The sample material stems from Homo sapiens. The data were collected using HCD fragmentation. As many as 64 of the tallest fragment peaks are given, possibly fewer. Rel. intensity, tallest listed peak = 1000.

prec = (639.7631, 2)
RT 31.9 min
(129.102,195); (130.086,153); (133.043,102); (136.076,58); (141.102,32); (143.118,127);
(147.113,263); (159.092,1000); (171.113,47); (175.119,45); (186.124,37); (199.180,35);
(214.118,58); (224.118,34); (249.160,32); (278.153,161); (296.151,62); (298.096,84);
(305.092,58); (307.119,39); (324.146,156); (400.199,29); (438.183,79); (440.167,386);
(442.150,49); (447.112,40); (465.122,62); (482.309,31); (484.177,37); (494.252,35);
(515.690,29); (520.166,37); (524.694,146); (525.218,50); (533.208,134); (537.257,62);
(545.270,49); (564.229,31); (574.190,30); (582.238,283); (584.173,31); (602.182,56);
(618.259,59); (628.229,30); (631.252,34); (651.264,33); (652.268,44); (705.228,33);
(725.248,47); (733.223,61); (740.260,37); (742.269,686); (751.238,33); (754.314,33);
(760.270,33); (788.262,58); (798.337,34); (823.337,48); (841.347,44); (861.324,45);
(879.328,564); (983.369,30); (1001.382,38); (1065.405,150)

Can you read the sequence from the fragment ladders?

For precursor m/z 639.7631 and charge 2+: neutral mass 1277.512 Da.

y-ion series, C-terminus onward, starting at 19.018 (water plus a proton):
y1 147.113: +128.095 = K
y2 278.153: +131.040 = M
y3 438.183: +160.030 = C(+57.02)
y4 525.218: +87.035 = S
y5 582.238: +57.020 = G
y6 742.269: +160.031 = C(+57.02)
y7 879.328: +137.059 = H
y8 1065.405: +186.077 = W
Gap from the last y ion to MH+: 213.11 = a gap consistent with G + R, or N + V

Series: b; read from: N-terminus; start: a proton (1.007):
b2 214.118: +213.111 = a gap consistent with G + R, or N + V
b3 400.199: +186.081 = W
b4 537.257: +137.058 = H
b6 754.314: +217.057 = a gap consistent with C(+57.02) + G
b7 841.347: +87.033 = S
b8 1001.382: +160.035 = C(+57.02)
How far from the last b ion to MH+ minus water? 259.13 = a gap consistent with K + M

Together the steps give (213.111 Da)WHC(cam)GSC(cam)MK, with each open stretch written as its mass.

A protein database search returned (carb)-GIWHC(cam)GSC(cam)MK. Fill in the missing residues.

Gap 213.111 -> (carb)-GI (213.111)
The peptide's calculated mass is 1277.510 Da.

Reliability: 0.99
Assigned peaks:
129.102,y1-H2O
130.086,y1-NH3
133.043,imm. C(cam)
147.113,y1
159.092,imm. W
186.124,a2
214.118,b2
278.153,y2
296.151,int. WH-CO
298.096,int. HC(cam)
305.092,int. C(cam)GS
324.146,int. WH
400.199,b3
438.183,y3
440.167,y7^2
442.150,int. HC(cam)GS
465.122,int. C(cam)GSC(cam)
484.177,int. WHC(cam)
524.694,y8-NH3^2
525.218,y4
533.208,y8^2
537.257,b4
564.229,y5-H2O
582.238,y5
631.252,prec-NH3^2
725.248,y6-NH3
742.269,y6
754.314,b6
823.337,b7-H2O
841.347,b7
861.324,y7-H2O
879.328,y7
983.369,b8-H2O
1001.382,b8
1065.405,y8